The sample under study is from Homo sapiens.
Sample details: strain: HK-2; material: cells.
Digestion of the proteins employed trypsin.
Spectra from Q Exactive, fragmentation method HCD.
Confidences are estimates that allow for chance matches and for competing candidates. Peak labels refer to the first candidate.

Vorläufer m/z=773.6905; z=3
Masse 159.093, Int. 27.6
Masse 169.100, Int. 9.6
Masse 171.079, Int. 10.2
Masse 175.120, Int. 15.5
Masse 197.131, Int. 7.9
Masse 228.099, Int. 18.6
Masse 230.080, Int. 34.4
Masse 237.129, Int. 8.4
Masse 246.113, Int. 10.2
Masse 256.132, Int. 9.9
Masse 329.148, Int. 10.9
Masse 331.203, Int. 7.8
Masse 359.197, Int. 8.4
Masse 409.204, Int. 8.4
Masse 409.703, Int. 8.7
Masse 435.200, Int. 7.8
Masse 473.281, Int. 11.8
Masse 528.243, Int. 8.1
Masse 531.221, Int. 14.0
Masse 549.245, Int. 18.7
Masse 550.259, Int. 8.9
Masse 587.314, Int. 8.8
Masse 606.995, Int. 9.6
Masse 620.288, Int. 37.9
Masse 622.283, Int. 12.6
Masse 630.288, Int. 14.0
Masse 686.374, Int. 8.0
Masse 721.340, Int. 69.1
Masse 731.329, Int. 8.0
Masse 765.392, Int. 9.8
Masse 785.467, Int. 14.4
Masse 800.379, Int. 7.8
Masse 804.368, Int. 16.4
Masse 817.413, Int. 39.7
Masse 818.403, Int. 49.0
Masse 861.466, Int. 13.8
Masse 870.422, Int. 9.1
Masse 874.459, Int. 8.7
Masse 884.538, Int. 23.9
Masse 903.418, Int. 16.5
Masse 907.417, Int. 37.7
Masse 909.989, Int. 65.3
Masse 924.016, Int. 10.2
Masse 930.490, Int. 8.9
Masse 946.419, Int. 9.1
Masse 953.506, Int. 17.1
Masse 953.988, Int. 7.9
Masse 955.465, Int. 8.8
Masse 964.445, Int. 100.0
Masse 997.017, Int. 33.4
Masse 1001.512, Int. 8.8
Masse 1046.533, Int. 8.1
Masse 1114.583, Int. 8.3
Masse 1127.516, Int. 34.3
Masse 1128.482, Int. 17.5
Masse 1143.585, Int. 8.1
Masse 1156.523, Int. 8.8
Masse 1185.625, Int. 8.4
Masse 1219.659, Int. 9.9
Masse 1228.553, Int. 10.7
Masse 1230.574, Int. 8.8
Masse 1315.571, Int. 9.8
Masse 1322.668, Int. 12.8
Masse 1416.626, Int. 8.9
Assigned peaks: y_1 +R (175.12) | y_3 +ME (435.20) | y_4 +N (549.25) | y_5 +A (620.29) | y_6 +T (721.34) | y_7 +W (907.42) | y_8 +G (964.45) | y_9 +Y (1127.52) | y_10 +T (1228.55) | y_11 +S (1315.57) | y_12 +T (1416.63) | b_5 (531.22) | b_8 +C[Carbamidomethyl]IV (903.42) | y_8-H2O (946.42) | b_2-H2O (169.10) | b_3-H2O (256.13) | PC[Carbamidomethyl]C[Carbamidomethyl]IVT internal (731.33) | Imm-W (159.09)
Likeliest peptide: VSSPC[Carbamidomethyl]C[Carbamidomethyl]IVTSTYGWTANMER - confident, 99%
Modified residues: carbamidomethylation on C5 and carbamidomethylation on C6 | Calculated monoisotopic mass: 2318.0130 Da | Precursor mass error: +15.8 ppm | Intensity explained: 40% | Cleavages seen: 12 of 19 | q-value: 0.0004 | Source protein: Heat shock protein HSP 90-beta (HSP90AB1, P08238) | Protein's organism: Homo sapiens | Specificity: one end was not made by the enzyme